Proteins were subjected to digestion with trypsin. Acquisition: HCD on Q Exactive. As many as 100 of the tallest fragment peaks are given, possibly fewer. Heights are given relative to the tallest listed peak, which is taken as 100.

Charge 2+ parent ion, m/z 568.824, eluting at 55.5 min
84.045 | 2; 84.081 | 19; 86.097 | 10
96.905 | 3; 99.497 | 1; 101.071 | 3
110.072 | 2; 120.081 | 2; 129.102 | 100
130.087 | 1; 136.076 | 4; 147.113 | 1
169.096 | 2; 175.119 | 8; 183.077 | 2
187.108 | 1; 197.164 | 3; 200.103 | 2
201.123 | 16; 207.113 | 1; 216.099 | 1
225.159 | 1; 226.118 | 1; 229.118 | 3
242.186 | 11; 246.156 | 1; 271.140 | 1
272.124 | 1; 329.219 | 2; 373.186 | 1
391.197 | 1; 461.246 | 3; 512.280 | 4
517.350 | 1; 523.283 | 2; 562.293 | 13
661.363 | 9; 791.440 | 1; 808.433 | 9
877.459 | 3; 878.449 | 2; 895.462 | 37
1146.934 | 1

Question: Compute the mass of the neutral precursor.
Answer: Taking the proton mass 1.00728 off the m/z and then multiplying by 2 gives 1135.633 Da.

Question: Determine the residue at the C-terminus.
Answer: Arginine (R).

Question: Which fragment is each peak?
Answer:
| m/z | ion |
|---|---|
| 175.119 | y1 +R |
| 246.156 | y2 +A |
| 461.246 | y5 +SGA |
| 562.293 | y6 +T |
| 661.363 | y7 +V |
| 808.433 | y8 +F |
| 895.462 | y9 +S |
| 512.280 | y10(2+) +K |
| 242.186 | b2 +IK |
| 329.219 | b3 +S |
| 877.459 | y9-18 |
| 225.159 | b2-17 |
| 200.103 | internal GAA |
| 216.099 | internal SGA |
| 84.081 | Imm-K-17 |
| 86.097 | Imm-L/I |
| 120.081 | Imm-F |

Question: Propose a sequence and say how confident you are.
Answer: IKSFVTSGAAR, confident, 99%

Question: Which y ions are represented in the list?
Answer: y1, y2, y5, y6, y7, y8, y9 and y10.

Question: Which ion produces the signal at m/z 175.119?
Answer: m/z 175.119 corresponds to y1, i.e. the last residue (R), charge 1+.